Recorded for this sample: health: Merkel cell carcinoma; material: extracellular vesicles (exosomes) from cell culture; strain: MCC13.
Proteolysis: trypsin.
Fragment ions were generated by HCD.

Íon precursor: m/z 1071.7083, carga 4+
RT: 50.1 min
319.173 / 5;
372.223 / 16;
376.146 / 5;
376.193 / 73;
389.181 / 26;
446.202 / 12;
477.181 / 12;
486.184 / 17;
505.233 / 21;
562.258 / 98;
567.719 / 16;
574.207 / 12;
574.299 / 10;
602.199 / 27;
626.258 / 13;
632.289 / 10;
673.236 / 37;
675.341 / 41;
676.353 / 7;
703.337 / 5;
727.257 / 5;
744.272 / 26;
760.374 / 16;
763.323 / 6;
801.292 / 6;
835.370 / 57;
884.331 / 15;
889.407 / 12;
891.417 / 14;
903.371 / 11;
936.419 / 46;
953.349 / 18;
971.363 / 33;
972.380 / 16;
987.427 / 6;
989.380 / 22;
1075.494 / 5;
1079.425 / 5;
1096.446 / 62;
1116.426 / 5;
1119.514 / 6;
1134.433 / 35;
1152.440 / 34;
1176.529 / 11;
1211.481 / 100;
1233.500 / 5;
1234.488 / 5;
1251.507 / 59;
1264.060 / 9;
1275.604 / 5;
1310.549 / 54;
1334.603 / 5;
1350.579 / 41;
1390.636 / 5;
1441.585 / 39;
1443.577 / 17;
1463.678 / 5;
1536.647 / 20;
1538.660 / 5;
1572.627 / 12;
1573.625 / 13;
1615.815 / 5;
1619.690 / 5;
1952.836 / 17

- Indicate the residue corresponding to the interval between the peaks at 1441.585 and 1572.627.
  The two peaks differ by 131.042; this matches methionine (M), residue mass 131.040.

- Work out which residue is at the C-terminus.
  R, that is, arginine.

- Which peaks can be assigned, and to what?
    319.173 y3
  376.193 y4
  389.181 internal PYQ
  446.202 internal PYQG
  477.181 internal MMVD
  486.184 b9-H2O++
  505.233 y5
  562.258 y6
  567.719 b10-H2O++
  574.207 a4
  602.199 b4
  626.258 b11++
  673.236 b5
  675.341 y7
  744.272 b6
  763.323 internal PYQGWM
  801.292 b7
  835.370 y8
  884.331 b8-H2O
  903.371 b16-H2O++
  936.419 y9
  971.363 b9-H2O
  972.380 y17++
  989.380 b9
  1079.425 y10-NH3
  1096.446 y10
  1134.433 b10-H2O
  1152.440 b10
  1211.481 y11
  1233.500 b11-H2O
  1251.507 b11
  1310.549 y12
  1350.579 b12
  1441.585 y13
  1536.647 b14
  1572.627 y14
  1573.625 y14 iso1
  1619.690 b15-H2O
  1952.836 b17

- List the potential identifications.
  [Acetyl]-C[Carbamidomethyl]FDHAAGTSYVVGETWEKPYQGWMMVDC[Carbamidomethyl]TC[Carbamidomethyl]LGEGSGR
Estimated probability: 99%
Alternatives: n/a

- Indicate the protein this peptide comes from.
  Fibronectin (FN1, P02751), residues 186 to 222.